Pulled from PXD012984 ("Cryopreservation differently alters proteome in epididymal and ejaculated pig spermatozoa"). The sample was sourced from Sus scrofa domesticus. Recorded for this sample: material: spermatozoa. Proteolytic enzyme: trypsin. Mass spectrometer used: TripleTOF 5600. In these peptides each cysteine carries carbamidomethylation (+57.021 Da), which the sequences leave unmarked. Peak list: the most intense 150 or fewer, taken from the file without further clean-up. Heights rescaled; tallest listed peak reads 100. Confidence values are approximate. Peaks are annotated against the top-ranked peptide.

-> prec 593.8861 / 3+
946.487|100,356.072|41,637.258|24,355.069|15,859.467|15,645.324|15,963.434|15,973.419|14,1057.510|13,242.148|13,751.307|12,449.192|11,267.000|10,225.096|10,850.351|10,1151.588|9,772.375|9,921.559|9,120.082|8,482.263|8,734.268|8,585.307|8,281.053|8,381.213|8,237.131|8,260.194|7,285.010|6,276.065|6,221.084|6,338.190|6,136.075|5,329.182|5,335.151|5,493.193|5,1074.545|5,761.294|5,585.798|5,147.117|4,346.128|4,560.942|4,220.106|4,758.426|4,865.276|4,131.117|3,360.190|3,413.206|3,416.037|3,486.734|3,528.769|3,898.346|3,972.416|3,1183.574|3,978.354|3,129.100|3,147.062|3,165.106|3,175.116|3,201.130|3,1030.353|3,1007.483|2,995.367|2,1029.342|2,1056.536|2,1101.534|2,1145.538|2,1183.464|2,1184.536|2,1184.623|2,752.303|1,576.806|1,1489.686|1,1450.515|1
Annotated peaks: 175.116 y1 +R, 335.151 y2 +C, 449.192 y3 +N, 225.096 y3^2, 637.258 y5 +GM, 751.307 y6 +N, 493.193 b4, 1029.342 b8, 734.268 y6-NH3, 995.367 y8-NH3, 865.276 b7-NH3, 120.082 Imm-F
Candidate peptides:
- FCNACDNFNGMNCR - high
Mods: only the fixed ones
Backbone bonds with an ion: 6 of 13
Order taken from the database: F1-A4, C5-F8, G10-M11